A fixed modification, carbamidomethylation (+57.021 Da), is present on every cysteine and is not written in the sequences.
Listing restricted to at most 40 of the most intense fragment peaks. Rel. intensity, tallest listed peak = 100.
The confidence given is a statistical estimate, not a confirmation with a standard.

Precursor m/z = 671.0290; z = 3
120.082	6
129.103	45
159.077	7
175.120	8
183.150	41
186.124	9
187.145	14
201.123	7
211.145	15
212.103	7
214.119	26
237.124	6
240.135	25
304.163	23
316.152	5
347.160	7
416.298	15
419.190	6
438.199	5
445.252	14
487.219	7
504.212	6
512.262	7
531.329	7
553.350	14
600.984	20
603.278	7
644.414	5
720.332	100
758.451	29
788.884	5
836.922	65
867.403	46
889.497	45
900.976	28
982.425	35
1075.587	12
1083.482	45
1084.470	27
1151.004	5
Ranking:
1) PIKPNAGEESVMNLDKLR 99%
Mods: none | Calculated monoisotopic mass: 2010.0568 Da | Error: +4.2 ppm | Share of listed intensity explained: 39% | Observed mass: 2010.065 Da
Annotated peaks: 175.120: y1, 183.150: a2, 211.145: b2, 316.152: internal ESV, 416.298: y3, 445.252: y7^2, 512.262: b10^2, 531.329: y4, 600.984: y16^3, 644.414: y5, 758.451: y6, 836.922: y15^2, 889.497: y7, 900.976: y16^2, 1075.587: y9

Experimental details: Taxon: Homo sapiens. Fragmentation: HCD.